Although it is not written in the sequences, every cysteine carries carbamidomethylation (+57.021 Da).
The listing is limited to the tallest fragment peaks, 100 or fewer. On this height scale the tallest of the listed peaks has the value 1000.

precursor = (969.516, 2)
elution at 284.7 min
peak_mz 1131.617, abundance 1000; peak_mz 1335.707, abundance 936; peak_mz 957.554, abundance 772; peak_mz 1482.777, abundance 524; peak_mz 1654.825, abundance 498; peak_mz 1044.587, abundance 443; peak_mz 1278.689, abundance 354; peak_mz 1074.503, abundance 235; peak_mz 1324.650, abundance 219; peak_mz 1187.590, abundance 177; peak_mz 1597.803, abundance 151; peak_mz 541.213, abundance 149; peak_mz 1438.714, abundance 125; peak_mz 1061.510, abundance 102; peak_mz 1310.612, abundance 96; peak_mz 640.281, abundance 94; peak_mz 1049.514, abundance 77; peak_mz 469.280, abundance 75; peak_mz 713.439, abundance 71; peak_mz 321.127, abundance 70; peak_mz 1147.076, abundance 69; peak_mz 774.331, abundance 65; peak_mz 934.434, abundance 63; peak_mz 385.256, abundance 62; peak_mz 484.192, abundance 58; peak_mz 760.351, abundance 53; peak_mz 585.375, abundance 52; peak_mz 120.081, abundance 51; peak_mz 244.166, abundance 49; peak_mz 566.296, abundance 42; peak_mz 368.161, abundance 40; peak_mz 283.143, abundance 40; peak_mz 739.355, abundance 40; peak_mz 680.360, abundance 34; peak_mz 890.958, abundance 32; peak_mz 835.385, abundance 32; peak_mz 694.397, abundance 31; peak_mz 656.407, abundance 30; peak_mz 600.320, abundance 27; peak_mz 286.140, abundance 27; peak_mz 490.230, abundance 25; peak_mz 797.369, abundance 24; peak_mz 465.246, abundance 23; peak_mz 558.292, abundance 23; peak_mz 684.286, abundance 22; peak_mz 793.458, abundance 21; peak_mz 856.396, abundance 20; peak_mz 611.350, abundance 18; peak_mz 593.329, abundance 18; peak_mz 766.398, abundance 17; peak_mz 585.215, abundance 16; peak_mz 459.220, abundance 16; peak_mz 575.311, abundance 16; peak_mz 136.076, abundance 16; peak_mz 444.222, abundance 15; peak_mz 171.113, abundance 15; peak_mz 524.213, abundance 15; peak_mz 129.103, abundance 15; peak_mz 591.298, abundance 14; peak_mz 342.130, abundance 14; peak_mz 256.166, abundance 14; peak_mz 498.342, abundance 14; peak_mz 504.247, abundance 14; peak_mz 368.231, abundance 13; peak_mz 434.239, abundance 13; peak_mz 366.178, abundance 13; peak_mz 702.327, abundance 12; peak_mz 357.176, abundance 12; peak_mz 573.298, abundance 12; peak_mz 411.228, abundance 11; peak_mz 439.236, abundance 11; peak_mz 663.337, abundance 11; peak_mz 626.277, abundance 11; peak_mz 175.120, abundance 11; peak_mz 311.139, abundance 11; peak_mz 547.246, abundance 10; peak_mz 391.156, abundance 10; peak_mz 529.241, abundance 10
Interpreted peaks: 175.120: y1 +R | 385.256: y3 +PI | 498.342: y4 +L | 585.375: y5 +S | 656.407: y6 +A | 713.439: y7 +G | 957.554: y9 +PF | 1044.587: y10 +S | 1131.617: y11 +S | 1278.689: y12 +F | 1335.707: y13 +G | 1482.777: y14 +F | 1597.803: y15 +D | 1654.825: y16 +G | 171.113: b2 +VA | 368.231: y3-NH3 | 286.140: internal-IGD | 357.176: internal-AIGD | 120.081: imm(F)
Top hit: VAIGDFGFSSPFGASLPIR, 99%
Chemical formula: C91H136N22O25
Calculated mass: 1937.0047 Da
Matched intensity: 66%
Bonds covered: 15 of 18
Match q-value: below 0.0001
Measured neutral mass: 1937.017 Da

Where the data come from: Species listed for the study: Homo sapiens and Toxoplasma gondii RH. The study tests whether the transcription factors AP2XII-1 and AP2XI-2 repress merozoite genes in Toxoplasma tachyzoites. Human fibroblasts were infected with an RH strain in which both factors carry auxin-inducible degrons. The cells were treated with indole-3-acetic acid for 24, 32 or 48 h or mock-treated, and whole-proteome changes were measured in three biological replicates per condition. Digest: trypsin. Acquisition instrument: Q Exactive HF.